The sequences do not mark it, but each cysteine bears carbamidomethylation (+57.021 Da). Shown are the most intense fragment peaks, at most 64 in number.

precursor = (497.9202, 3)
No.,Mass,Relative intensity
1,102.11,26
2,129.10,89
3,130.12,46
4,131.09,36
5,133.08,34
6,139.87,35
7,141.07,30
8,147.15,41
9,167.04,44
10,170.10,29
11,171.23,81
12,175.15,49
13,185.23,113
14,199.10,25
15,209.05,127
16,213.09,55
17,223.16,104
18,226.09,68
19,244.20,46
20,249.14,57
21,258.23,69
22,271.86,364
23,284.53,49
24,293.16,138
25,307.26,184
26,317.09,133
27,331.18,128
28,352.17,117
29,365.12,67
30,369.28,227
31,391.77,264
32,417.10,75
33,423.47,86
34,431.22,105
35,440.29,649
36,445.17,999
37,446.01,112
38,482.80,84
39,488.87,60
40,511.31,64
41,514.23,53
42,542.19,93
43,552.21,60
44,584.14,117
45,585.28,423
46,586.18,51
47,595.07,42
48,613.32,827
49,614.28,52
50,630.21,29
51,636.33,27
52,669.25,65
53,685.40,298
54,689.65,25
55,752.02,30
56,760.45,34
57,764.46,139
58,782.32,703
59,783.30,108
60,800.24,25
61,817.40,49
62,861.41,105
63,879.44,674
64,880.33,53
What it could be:
1. CRQPAPPTSQPPR | high, 99%
Theoretical neutral mass: 1490.7412 Da
Error: -1.6 ppm
Backbone bonds with an ion: 9 of 12
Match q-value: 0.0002
Neutral mass: 1490.739 Da
Order taken from the database: C1-R2, S9-Q10
Fragment matches: 445.17 b3 | 613.32 b5 | 782.32 y7 | 879.44 y8 | 440.29 y8++ | 585.28 a5 | 271.86 b4++ or y2 | 685.40 y6 | 391.77 y7++ | 369.28 y3 | 307.26 b5++ | 317.09 b2 | 584.14 y5 | 352.17 y3-NH3 | 185.23 y3++ | 446.01 b3 isotope | 783.30 y7 isotope | 861.41 y8-H2O | 431.22 y8-H2O++ | 223.16 b3++ | 542.19 b4 | 417.10 a3 | 880.33 y8 isotope | 614.28 b5 isotope | 175.15 y1 | 133.08 a1

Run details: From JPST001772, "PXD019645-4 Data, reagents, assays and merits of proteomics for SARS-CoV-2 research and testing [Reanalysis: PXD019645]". The enzyme used for digestion was trypsin. The data come from Orbitrap Fusion Lumos. MS2 resolution: low (0.5 m/z tolerance).